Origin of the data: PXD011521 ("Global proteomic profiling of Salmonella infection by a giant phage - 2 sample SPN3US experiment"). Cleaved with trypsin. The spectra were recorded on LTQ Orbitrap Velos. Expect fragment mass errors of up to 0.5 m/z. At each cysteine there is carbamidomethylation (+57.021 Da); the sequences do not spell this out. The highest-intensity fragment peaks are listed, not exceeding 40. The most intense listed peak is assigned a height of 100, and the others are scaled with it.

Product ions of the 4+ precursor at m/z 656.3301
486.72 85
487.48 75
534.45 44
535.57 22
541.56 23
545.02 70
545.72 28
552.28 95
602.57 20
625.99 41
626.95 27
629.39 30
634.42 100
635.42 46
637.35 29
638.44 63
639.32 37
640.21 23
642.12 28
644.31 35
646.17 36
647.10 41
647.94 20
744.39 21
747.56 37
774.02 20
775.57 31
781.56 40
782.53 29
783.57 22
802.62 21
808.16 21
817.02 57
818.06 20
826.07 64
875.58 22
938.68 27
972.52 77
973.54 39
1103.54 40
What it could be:
1. FLCAIPAAHNYAM(ox)SSPGALGVFLAK (0.90)
PTMs: oxidation on M13
Chemical formula: C120H184N30O32S2
Monoisotopic mass: 2621.3134 Da
Error: -8.4 ppm
Share of listed intensity explained: 26%
Bond coverage: 4 of 24
Measured neutral mass: 2621.291 Da
Stretches of unproven order: F1-S15, G17-A18, G20-K25
Fragment annotation: {"y6": 634.42, "y10": 972.52, "b15++ or y24+++": 826.07, "y6 isotope": 635.42, "y10 isotope": 973.54, "y7": 747.56, "b18++": 938.68, "y9": 875.58}